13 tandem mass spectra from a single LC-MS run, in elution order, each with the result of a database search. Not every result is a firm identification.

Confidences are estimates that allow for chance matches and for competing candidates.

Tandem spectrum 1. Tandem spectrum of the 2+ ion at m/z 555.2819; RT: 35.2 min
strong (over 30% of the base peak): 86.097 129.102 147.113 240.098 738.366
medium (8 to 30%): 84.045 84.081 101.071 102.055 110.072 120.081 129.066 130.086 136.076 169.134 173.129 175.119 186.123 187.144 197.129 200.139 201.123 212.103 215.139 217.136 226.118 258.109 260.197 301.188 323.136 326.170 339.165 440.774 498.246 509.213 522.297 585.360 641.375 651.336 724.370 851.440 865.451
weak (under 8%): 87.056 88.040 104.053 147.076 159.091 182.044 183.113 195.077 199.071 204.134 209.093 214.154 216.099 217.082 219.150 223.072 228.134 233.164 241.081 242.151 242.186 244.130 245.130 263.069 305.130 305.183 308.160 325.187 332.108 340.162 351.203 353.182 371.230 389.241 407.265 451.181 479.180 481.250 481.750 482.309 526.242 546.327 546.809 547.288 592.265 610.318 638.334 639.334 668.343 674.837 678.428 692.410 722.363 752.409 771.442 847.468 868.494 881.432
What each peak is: 84.045 is Imm-E-H2O; 84.081 is Imm-K-NH3; 86.097 is Imm-L/I; 88.040 is Imm-D; 101.071 is Imm-Q; 102.055 is a1; 120.081 is Imm-F; 129.102 is y1-H2O; 130.086 is y1-NH3; 147.113 is y1; 240.098 is b2-H2O; 241.081 is b2-NH3; 242.186 is y2-H2O; 258.109 is b2; 260.197 is y2; 326.170 is y5++; 332.108 is internal SED; 353.182 is b3-H2O; 407.265 is y3; 479.180 is internal SEDF; 481.250 is y8-H2O++; 481.750 is y8-NH3++; 522.297 is y4; 651.336 is y5; 738.366 is y6
Putative IDs: {"EQLSEDFIK isolated at M+1": "99%"}
Matched intensity: 44%; Source protein: Glutathione S-transferase (PSYICH_LOCUS11594, A0A9P0D7G7); Neutral mass: 1108.549 Da (M+1 peak)

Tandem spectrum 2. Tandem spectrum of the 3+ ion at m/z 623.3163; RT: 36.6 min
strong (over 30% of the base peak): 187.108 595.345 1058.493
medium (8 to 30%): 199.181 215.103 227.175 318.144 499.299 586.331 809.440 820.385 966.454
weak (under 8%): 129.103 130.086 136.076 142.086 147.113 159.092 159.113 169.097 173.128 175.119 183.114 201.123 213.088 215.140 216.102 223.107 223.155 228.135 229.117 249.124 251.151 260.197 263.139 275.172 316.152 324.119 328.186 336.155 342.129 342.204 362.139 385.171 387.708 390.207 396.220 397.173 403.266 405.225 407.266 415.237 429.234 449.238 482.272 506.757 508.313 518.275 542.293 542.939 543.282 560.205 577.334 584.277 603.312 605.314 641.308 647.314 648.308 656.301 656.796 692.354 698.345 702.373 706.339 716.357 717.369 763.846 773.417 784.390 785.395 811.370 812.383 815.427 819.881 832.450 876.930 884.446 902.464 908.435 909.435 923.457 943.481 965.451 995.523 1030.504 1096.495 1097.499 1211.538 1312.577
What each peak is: 129.103 is y1-H2O; 130.086 is y1-NH3; 147.113 is y1; 199.181 is a2; 227.175 is b2; 403.266 is y4; 605.314 is y6; 656.796 is y13++; 692.354 is y7; 763.846 is y15++; 811.370 is y16-H2O++; 820.385 is y16++; 876.930 is y17++; 884.446 is b8-NH3; 908.435 is y9; 909.435 is y9 13C; 965.451 is y10; 966.454 is y10 13C; 1096.495 is y11; 1097.499 is y11 13C; 1211.538 is y12; 1312.577 is y13
Putative IDs: {"ILLDVTN[Deamidated]MGSESSDAGKK isolated at M+2": "85%"}
Matched intensity: 18%; Source protein: Uncharacterized protein (PSYICH_LOCUS3200, A0A9P0CL25); Neutral mass: 1866.927 Da (M+2 peak)

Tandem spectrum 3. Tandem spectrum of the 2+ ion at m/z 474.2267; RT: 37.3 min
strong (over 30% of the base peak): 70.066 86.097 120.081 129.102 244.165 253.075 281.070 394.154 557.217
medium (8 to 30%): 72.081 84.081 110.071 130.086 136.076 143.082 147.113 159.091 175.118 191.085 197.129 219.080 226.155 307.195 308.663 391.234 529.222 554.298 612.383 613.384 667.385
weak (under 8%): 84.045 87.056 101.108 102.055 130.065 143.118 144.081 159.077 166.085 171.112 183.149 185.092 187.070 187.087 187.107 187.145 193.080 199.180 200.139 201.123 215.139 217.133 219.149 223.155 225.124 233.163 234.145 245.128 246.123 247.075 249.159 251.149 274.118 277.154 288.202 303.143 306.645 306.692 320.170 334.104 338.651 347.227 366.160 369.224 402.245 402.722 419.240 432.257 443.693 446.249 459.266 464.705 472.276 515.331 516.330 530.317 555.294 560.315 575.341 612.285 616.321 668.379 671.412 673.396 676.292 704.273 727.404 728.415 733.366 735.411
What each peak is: 70.066 is Imm-P; 84.081 is Imm-K-NH3; 86.097 is Imm-L/I; 101.108 is Imm-K; 110.071 is Imm-H; 120.081 is Imm-F; 129.102 is y1-H2O; 130.086 is y1-NH3; 136.076 is Imm-Y; 147.113 is y1; 217.133 is internal FP-CO; 223.155 is internal HL-CO; 226.155 is y2-H2O; 244.165 is y2; 245.128 is internal FP; 249.159 is internal LY-CO; 251.149 is internal HL; 253.075 is a2; 277.154 is internal LY; 281.070 is b2; 366.160 is a3; 391.234 is y3; 394.154 is b3; 402.722 is y6++; 529.222 is a4; 554.298 is y4; 557.217 is b4; 667.385 is y5
Putative IDs: {"C[Pyro-carbamidomethyl]HLYFPK": "90%"}
Error: +1.8 ppm; Matched intensity: 63%; Neutral mass: 946.439 Da

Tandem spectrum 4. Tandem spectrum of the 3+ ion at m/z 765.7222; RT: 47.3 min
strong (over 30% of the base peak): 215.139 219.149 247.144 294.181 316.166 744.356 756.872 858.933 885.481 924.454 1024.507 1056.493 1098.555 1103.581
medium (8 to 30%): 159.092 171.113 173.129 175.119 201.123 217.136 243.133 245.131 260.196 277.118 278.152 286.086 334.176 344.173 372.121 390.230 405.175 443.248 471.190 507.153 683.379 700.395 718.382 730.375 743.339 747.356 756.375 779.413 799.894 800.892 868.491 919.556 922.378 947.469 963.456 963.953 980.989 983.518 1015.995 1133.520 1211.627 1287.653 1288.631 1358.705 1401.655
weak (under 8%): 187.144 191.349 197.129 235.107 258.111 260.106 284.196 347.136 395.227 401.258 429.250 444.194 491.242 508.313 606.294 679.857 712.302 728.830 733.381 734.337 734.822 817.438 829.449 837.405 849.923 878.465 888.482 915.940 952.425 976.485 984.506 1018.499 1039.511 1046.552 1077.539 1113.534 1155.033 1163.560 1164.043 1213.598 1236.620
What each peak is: 219.149 is a2; 247.144 is b2; 316.166 is b3-H2O; 334.176 is b3; 390.230 is y4; 405.175 is internal QEF; 429.250 is b4-H2O; 679.857 is y13++; 683.379 is y7; 799.894 is y15-NH3++; 849.923 is y16-H2O++; 858.933 is y16++; 868.491 is y9; 915.940 is y17-NH3++; 924.454 is y17++; 980.989 is y18++; 983.518 is y10; 1015.995 is b19-H2O++; 1024.507 is y19++; 1098.555 is y11; 1211.627 is y12; 1358.705 is y13
Putative IDs: {"VFSIMTQEFLDDGKGHVSGVK isolated at M+1": "99%"}
Matched intensity: 37%; Source protein: Glutamate synthase [NADH] (PSYICH_LOCUS5645, A0A9P0GCQ0); Neutral mass: 2294.145 Da (M+1 peak)

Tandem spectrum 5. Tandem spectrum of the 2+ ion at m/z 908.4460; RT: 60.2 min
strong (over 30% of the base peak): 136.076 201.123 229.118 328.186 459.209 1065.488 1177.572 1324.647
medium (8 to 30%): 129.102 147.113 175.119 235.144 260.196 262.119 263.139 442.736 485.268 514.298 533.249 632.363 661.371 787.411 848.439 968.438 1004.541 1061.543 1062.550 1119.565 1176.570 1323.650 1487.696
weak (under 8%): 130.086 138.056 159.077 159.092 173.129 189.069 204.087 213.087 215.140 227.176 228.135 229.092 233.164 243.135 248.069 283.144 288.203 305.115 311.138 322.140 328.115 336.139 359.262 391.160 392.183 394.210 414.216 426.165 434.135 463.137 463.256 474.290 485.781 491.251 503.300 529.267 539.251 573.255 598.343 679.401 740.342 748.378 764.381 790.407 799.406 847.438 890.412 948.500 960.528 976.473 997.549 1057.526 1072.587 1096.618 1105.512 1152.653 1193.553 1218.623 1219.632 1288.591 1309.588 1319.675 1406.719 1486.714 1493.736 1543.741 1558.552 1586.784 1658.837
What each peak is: 129.102 is y1-H2O; 130.086 is y1-NH3; 136.076 is Imm-Y; 147.113 is y1; 201.123 is a2; 229.118 is b2; 260.196 is y2; 328.186 is b3; 359.262 is y3; 392.183 is internal EVY; 426.165 is internal YFD; 463.256 is a4; 474.290 is y4; 491.251 is b4; 539.251 is internal EVYF; 632.363 is y6; 848.439 is y8; 1004.541 is y10; 1061.543 is y11; 1062.550 is y11 13C; 1176.570 is y12; 1177.572 is y12 13C; 1323.650 is y13; 1324.647 is y13 13C; 1486.714 is y14
Putative IDs: {"VEVYFDGGVTDGTDVLK isolated at M+2": "99%"}
Matched intensity: 51%; Source protein: (S)-2-hydroxy-acid oxidase (PSYICH_LOCUS1715, A0A9P0G381); Neutral mass: 1814.877 Da (M+2 peak)

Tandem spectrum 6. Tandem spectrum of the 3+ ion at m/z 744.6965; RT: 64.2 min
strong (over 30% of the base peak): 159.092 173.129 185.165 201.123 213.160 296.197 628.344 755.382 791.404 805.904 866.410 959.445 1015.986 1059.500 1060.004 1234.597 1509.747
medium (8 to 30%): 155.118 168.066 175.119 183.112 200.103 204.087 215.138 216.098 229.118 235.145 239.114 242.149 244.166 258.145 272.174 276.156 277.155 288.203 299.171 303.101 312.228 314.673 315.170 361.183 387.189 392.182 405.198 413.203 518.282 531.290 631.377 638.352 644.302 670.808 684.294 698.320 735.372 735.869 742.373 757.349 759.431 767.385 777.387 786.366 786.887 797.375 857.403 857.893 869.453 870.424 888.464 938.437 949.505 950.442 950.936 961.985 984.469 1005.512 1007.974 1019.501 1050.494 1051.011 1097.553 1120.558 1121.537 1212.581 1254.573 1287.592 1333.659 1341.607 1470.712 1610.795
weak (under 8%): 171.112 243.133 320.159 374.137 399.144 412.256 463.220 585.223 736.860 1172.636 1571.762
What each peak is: 159.092 is Imm-W; 173.129 is a2; 183.112 is b2-H2O; 201.123 is b2; 215.138 is internal LE-CO; 216.098 is internal NT; 239.114 is internal TH; 242.149 is internal QL; 243.133 is internal LE; 258.145 is y2-H2O; 276.156 is y2; 296.197 is b3-H2O; 387.189 is y3-H2O; 399.144 is internal C[Carbamidomethyl]TH; 405.198 is y3; 518.282 is y4; 585.223 is internal WC[Carbamidomethyl]TH; 631.377 is y5; 735.869 is y12++; 759.431 is y6; 777.387 is y13-H2O++; 857.403 is b14++; 857.893 is y14-NH3++; 866.410 is y14++; 888.464 is y7; 950.442 is y15-H2O++; 950.936 is y15-NH3++; 959.445 is y15++; 1015.986 is y16++; 1019.501 is y8; 1050.494 is y17-H2O++; 1059.500 is y17++; 1060.004 is y17++ 13C; 1120.558 is y9; 1212.581 is b10; 1234.597 is y10; 1333.659 is y11; 1470.712 is y12; 1571.762 is y13
Putative IDs: {"LSLWC[Carbamidomethyl]THVNTMEQLLEEK isolated at M+1": "99%"}
Matched intensity: 49%; Source protein: 26S proteasome non-ATPase regulatory subunit 13 (PSYICH_LOCUS3380, A0A9P0GA17); Neutral mass: 2231.068 Da (M+1 peak)

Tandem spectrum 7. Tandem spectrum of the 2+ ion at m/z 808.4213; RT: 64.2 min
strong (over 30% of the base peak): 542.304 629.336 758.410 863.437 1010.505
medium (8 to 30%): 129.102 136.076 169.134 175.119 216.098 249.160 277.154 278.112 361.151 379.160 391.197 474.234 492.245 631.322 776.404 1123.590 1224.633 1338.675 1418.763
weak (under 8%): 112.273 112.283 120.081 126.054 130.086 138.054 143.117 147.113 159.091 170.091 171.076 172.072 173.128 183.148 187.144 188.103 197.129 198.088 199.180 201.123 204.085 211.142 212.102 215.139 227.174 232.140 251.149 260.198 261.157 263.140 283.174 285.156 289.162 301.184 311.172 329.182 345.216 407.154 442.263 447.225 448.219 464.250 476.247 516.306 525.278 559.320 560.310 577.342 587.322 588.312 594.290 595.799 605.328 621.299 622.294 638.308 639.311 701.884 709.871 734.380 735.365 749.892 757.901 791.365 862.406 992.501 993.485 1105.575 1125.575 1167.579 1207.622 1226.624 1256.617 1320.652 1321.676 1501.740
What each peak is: 120.081 is Imm-F; 136.076 is Imm-Y; 175.119 is y1; 187.144 is internal TL-CO; 188.103 is internal NT-CO; 197.129 is internal TL-H2O; 198.088 is internal NT-H2O; 212.102 is internal PGG; 215.139 is internal TL; 216.098 is internal NT; 232.140 is y2; 249.160 is a2; 261.157 is internal LF; 277.154 is b2; 278.112 is internal YN; 311.172 is internal PGGV; 329.182 is internal NTL; 361.151 is internal YNT-H2O; 379.160 is internal YNT; 391.197 is b3; 464.250 is a4; 474.234 is b4-H2O; 476.247 is internal NTLF; 492.245 is b4; 525.278 is y6-NH3; 542.304 is y6; 587.322 is b5-H2O; 605.328 is b5; 629.336 is y7; 734.380 is b6-H2O; 735.365 is b6-NH3; 776.404 is y8; 863.437 is y9; 992.501 is y10-H2O; 993.485 is y10-NH3; 1010.505 is y10; 1105.575 is y11-H2O; 1123.590 is y11; 1224.633 is y12; 1338.675 is y13; 1501.740 is y14
Putative IDs: {"IYNTLFSFSPGGVGR isolated at M+1": "99%"}
Matched intensity: 71%; Source protein: Carbohydrate kinase PfkB domain-containing protein (PSYICH_LOCUS3606, A0A9P0G933); Neutral mass: 1614.828 Da (M+1 peak)

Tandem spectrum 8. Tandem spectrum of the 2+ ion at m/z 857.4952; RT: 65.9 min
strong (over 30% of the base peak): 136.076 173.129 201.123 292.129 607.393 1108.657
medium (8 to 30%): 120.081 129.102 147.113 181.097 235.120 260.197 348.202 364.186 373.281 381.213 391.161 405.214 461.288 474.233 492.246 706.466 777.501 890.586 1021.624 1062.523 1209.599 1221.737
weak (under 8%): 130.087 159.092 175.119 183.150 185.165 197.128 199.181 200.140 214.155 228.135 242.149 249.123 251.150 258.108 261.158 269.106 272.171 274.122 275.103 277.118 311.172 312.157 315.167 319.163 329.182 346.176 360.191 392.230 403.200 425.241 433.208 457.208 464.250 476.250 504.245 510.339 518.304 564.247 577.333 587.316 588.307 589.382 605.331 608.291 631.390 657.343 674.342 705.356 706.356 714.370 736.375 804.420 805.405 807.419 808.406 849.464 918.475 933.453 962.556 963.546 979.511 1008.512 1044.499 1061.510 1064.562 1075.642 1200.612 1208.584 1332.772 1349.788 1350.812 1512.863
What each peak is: 129.102 is y1-H2O; 130.087 is y1-NH3; 136.076 is Imm-Y; 147.113 is y1; 173.129 is a2; 197.128 is internal VP; 201.123 is b2; 214.155 is internal QL-CO; 235.120 is internal PH; 242.149 is internal QL; 251.150 is internal HL; 260.197 is y2; 292.129 is internal YQ; 311.172 is internal QLS-H2O; 329.182 is internal QLS; 346.176 is b3-H2O; 348.202 is internal PHL; 364.186 is b3; 373.281 is y3; 403.200 is internal SMLA; 405.214 is internal IYQ; 461.288 is internal PHLI; 464.250 is a4; 474.233 is b4-H2O; 492.246 is b4; 510.339 is y4; 577.333 is a5; 587.316 is b5-H2O; 588.307 is b5-NH3; 605.331 is b5; 607.393 is y5; 706.466 is y6; 777.501 is y7; 890.586 is y8; 918.475 is b8-H2O; 1021.624 is y9; 1108.657 is y10; 1221.737 is y11; 1332.772 is y12-NH3; 1349.788 is y12; 1512.863 is y13
Putative IDs: {"SIYQLSMLAVPHLIK isolated at M+1": "99%"}
Matched intensity: 72%; Source protein: Ketoreductase domain-containing protein (PSYICH_LOCUS14871, A0A9P0GHW1); Neutral mass: 1712.976 Da (M+1 peak)

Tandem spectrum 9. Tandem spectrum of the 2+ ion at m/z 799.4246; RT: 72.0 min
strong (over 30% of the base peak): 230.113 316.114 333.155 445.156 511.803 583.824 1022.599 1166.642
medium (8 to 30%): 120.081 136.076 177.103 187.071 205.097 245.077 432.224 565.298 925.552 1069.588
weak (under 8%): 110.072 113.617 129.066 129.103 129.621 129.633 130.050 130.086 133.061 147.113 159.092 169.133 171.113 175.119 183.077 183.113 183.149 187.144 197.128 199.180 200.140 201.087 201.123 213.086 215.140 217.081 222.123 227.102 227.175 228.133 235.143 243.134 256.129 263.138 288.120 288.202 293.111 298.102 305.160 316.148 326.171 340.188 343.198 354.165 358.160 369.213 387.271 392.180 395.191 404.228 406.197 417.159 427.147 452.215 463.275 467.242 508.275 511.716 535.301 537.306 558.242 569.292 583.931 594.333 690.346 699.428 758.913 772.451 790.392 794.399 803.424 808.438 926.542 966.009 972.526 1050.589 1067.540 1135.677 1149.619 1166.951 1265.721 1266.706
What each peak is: 133.061 is y1; 136.076 is Imm-Y; 213.086 is y2-NH3; 230.113 is y2; 235.143 is a2; 263.138 is b2; 326.171 is y3-NH3; 343.198 is y3; 392.180 is b3; 569.292 is y5; 690.346 is b7; 794.399 is y8; 803.424 is b8
Putative IDs: {"VYELAGGIGPAPELPN isolated at M+1": "40%"}
Neutral mass: 1596.835 Da (M+1 peak)

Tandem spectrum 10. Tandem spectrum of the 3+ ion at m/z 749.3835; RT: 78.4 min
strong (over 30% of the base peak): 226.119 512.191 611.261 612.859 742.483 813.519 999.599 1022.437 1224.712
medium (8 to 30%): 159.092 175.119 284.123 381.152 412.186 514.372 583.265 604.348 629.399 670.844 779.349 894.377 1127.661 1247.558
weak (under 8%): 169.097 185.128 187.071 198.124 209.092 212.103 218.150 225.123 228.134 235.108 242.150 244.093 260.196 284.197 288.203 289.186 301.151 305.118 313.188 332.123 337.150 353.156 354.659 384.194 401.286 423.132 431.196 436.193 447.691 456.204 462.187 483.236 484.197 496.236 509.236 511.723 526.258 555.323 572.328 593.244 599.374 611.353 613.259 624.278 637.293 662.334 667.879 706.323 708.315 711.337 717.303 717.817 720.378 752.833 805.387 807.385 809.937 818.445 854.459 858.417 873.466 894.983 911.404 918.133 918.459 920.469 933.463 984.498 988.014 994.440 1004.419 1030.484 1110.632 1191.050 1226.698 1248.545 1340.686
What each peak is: 218.150 is y2; 235.108 is a2; 289.186 is y3; 423.132 is b3; 593.244 is b5; 662.334 is y12-NH3++; 670.844 is y12++; 706.323 is b6; 720.378 is y13++; 805.387 is b7; 873.466 is y8; 984.498 is y9-NH3; 1340.686 is y12
Putative IDs: {"DFC[Carbamidomethyl]VALVVPNQQNLEDLAAK isolated at M+2": "30%"}
Neutral mass: 2245.129 Da (M+2 peak)

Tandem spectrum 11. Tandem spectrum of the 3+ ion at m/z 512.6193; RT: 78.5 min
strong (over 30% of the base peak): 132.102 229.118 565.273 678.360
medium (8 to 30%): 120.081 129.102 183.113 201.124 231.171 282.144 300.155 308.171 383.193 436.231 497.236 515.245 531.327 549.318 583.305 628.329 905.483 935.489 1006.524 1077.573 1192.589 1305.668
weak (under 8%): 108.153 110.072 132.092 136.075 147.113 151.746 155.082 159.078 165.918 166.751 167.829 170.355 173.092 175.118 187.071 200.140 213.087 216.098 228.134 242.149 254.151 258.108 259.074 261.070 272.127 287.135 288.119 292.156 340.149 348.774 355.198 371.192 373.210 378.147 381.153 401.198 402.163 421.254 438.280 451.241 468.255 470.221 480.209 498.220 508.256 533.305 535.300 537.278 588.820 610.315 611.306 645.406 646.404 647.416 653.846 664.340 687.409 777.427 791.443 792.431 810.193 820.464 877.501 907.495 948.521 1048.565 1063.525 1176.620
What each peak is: 110.072 is Imm-H; 132.102 is y1; 155.082 is internal AT-H2O; 159.078 is internal DA-CO; 173.092 is internal AT; 187.071 is internal DA; 200.140 is internal NI-CO; 201.124 is a2; 216.098 is internal TN; 228.134 is internal NI; 229.118 is b2; 231.171 is y2; 242.149 is internal IQ; 258.108 is internal QE; 282.144 is b3-H2O; 287.135 is internal ATN; 288.119 is internal DAT; 300.155 is b3; 308.171 is internal IGH; 371.192 is internal IQE; 373.210 is a4; 383.193 is b4-H2O; 401.198 is b4; 402.163 is internal DATN; 421.254 is internal IIGH; 436.231 is internal GHIQ; 468.255 is b9++; 497.236 is b5-H2O; 498.220 is b5-NH3; 515.245 is b5; 588.820 is b11++; 610.315 is b6-H2O; 611.306 is b6-NH3; 628.329 is b6; 777.427 is y7-H2O; 907.495 is a9; 935.489 is b9; 1048.565 is b10; 1176.620 is b11; 1305.668 is b12
Putative IDs: {"IDATNIIGHIQEVL": "99%"}
Error: +0.4 ppm; Matched intensity: 58%; Source protein: transketolase (PSYICH_LOCUS14143, A0A9P0DD90); Neutral mass: 1534.836 Da

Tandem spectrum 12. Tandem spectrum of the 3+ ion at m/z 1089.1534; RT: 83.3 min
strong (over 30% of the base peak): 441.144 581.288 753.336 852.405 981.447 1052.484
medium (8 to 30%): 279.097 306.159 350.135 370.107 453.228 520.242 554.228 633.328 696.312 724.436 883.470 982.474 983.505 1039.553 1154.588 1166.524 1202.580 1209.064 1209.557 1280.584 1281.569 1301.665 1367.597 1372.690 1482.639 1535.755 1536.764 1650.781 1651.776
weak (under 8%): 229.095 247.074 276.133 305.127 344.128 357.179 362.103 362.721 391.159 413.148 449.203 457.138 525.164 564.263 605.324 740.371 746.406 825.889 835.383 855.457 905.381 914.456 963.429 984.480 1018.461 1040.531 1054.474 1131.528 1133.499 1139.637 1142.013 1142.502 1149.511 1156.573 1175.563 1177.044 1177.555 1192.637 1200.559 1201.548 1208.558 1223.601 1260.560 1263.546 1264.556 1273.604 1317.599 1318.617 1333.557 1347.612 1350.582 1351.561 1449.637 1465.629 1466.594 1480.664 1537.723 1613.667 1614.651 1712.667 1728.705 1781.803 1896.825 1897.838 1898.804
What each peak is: 229.095 is internal NN; 247.074 is internal DM; 276.133 is internal QF; 279.097 is internal YD; 306.159 is y2; 350.135 is internal YDA; 357.179 is internal AEVG; 362.103 is internal DMD; 391.159 is internal DQF; 449.203 is b4; 453.228 is y3; 520.242 is b5; 525.164 is internal YDMD; 564.263 is y4-NH3; 581.288 is y4; 633.328 is b6; 696.312 is y5; 746.406 is b7; 753.336 is y6; 825.889 is b15++; 835.383 is y7-NH3; 852.405 is y7; 883.470 is b8; 963.429 is y8-H2O; 981.447 is y8; 1039.553 is b10; 1052.484 is y9; 1133.499 is b21-NH3++; 1142.013 is b21++; 1149.511 is y10-NH3; 1154.588 is b11; 1166.524 is y10; 1263.546 is y11-NH3; 1264.556 is y11-NH3 13C; 1280.584 is y11; 1301.665 is b12; 1333.557 is b25-NH3++; 1350.582 is y12-NH3; 1367.597 is y12; 1372.690 is b13; 1465.629 is y26++; 1482.639 is y13; 1535.755 is b14; 1536.764 is b14 13C; 1613.667 is y14; 1650.781 is b15; 1651.776 is b15 13C; 1728.705 is y15; 1781.803 is b16; 1896.825 is b17; 1897.838 is b17 13C
Putative IDs: {"GLYDAILHVGDFAYDMDSNNAEVGDQFMR isolated at M+2": "99%"}
Matched intensity: 67%; Source protein: Purple acid phosphatase (PSYICH_LOCUS823, A0A9P0CID5); Neutral mass: 3264.438 Da (M+2 peak)

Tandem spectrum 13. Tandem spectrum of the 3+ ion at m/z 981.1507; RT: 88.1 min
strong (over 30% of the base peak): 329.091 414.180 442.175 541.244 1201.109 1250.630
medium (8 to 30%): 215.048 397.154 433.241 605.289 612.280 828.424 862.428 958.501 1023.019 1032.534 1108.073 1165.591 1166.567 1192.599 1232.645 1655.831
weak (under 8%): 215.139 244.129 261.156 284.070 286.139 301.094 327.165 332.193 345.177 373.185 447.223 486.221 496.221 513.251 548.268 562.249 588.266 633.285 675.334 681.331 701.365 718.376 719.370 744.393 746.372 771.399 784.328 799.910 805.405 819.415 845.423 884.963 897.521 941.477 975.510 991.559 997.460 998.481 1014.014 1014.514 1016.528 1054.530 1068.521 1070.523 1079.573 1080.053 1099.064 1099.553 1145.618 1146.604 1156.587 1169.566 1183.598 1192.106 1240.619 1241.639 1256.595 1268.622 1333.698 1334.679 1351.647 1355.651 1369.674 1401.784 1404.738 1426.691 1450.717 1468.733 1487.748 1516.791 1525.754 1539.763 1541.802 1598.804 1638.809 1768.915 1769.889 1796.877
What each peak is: 215.048 is b2; 244.129 is y2-NH3; 261.156 is y2; 286.139 is internal VAD; 301.094 is a3; 329.091 is b3; 332.193 is y3; 414.180 is a4; 433.241 is y4; 442.175 is b4; 447.223 is internal GIEF; 513.251 is a5; 541.244 is b5; 548.268 is y5; 588.266 is y6-NH3; 605.289 is y6; 612.280 is b6; 718.376 is y7; 771.399 is y16++; 784.328 is b8; 799.910 is y17++; 805.405 is y8; 819.415 is y18-H2O++; 828.424 is y18++; 862.428 is y9; 884.963 is y19++; 958.501 is y20++; 975.510 is y10; 1014.014 is y21-H2O++; 1014.514 is y11-H2O; 1023.019 is y21++; 1032.534 is y11; 1099.064 is y23-H2O++; 1099.553 is y23-NH3++; 1108.073 is y23++; 1145.618 is y12; 1156.587 is y24-H2O++; 1165.591 is y24++; 1192.106 is y25-H2O++; 1192.599 is y25-NH3++; 1201.109 is y25++; 1232.645 is y13; 1241.639 is y26-H2O++; 1250.630 is y26++; 1333.698 is y14; 1404.738 is y15; 1541.802 is y16; 1598.804 is y17; 1638.809 is y18-NH3; 1655.831 is y18; 1768.915 is y19
Putative IDs: {"C[Pyro-carbamidomethyl]ANIVADGIEFIGGHATSIGLGSIGDTANK": "75%"}
Neutral mass: 2940.430 Da

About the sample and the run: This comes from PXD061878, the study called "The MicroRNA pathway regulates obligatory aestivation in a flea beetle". Sample from Psylliodes chrysocephalus. Experimental condition: material: whole body, adult females (pool of 4). The sample was digested using trypsin. Peptides were fragmented with HCD and the spectra were recorded on Q Exactive.